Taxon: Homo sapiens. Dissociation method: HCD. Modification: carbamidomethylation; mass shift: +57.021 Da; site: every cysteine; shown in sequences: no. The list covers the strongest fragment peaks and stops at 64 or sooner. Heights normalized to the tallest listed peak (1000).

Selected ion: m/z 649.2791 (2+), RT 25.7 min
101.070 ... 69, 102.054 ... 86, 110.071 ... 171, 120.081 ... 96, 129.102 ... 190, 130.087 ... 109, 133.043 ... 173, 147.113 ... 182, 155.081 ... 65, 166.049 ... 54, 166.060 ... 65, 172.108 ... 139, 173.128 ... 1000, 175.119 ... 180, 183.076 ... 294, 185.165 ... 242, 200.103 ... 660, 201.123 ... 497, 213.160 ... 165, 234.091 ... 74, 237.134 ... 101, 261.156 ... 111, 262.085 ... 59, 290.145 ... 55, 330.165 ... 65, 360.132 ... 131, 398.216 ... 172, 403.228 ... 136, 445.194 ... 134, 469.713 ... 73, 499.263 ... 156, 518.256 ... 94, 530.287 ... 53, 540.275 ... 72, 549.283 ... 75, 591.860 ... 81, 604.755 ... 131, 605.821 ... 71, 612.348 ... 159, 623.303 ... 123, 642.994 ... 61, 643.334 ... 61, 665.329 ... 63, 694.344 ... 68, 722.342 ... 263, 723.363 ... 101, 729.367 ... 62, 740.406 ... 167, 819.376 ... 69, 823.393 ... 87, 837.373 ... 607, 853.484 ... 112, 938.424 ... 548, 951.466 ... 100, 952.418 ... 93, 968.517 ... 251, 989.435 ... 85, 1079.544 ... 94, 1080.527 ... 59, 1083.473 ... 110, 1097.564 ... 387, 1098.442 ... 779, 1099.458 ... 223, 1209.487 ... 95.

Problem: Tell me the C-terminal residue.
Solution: R (arginine).

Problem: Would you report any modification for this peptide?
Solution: Yes. To be listed: deamidation on N5.

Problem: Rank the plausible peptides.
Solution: AQCTN(deam)GFDLDR (near certain)

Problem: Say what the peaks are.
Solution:
1098.442 → y9
200.103 → b2
837.373 → y7
938.424 → y8
183.076 → b2-NH3
722.342 → y6
175.119 → y1
133.043 → immonium C(cam)
172.108 → a2
403.228 → y3
604.755 → y10-H2O++
360.132 → b3
120.081 → immonium F
1209.487 → y10-NH3
518.256 → y4
469.713 → y8++
101.070 → immonium Q
665.329 → y5
290.145 → y2

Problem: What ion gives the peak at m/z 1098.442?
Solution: m/z 1098.442 is y9: the last 9 residues (CTNGFDLDR), charge 1+.

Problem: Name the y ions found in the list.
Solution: y1, y2, y3, y4, y5, y6, y7, y8 and y9.

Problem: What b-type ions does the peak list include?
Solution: b2 and b3.

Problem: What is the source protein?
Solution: Fibulin-5 (FBLN5, Q9UBX5), residues 25 to 35.